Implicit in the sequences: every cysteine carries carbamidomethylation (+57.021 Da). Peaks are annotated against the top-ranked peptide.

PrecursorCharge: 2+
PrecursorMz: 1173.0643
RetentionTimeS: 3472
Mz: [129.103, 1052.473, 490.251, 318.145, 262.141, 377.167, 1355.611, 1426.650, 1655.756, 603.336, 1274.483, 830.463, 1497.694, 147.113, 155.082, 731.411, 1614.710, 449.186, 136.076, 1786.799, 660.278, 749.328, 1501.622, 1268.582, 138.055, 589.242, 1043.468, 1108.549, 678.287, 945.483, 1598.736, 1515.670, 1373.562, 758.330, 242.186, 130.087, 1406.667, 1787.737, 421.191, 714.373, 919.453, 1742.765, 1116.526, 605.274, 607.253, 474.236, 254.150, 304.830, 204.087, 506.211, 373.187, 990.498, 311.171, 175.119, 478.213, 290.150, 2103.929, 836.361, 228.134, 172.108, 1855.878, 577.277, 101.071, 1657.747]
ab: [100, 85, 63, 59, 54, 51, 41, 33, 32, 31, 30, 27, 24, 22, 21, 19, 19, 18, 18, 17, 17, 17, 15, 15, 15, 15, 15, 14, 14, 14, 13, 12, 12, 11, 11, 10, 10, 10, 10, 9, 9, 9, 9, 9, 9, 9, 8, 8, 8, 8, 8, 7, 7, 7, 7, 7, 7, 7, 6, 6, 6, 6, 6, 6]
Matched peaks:
129.103,y1-H2O
1052.473,y19++
490.251,y4
318.145,PGY internal
262.141,y2
377.167,y3
1355.611,y11
1426.650,y12
1655.756,y15
603.336,y5
830.463,y7
1497.694,y13
147.113,y1
155.082,PG internal
1614.710,b15
449.186,PGYM internal
136.076,immonium Y
1786.799,y16
749.328,b14-H2O++
1268.582,y10
1043.468,y19-H2O++
1108.549,y9
945.483,y8
1598.736,y14
1515.670,b14
758.330,b14++
242.186,b2
130.087,y1-NH3
714.373,y6-NH3
1742.765,b16
1116.526,y20++
607.253,PGYMGT internal
990.498,b10
2103.929,y19
228.134,VQ internal
1855.878,b17
101.071,immonium Q
Best hit: IKPGYMGTAASCYDVQIIDDK
Conf.: 99%
PTMs: only the fixed ones
Formula: C102H161N25O34S2
Monoisotopic mass: 2344.1079 Da
Error: +2.6 ppm
Intensity explained: 76%
Protein match: Acyl-coenzyme A synthetase ACSM2A, mitochondrial (ACSM2A, Q08AH3)
Precursor neutral mass: 2344.114 Da

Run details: Source species: Homo sapiens. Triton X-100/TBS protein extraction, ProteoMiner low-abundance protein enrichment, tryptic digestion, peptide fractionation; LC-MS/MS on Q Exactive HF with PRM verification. Experimental condition: material: liver tissue; method: LC-MS/MS, Q Exactive HF. The proteins were cleaved with trypsin. Ions fragmented via HCD.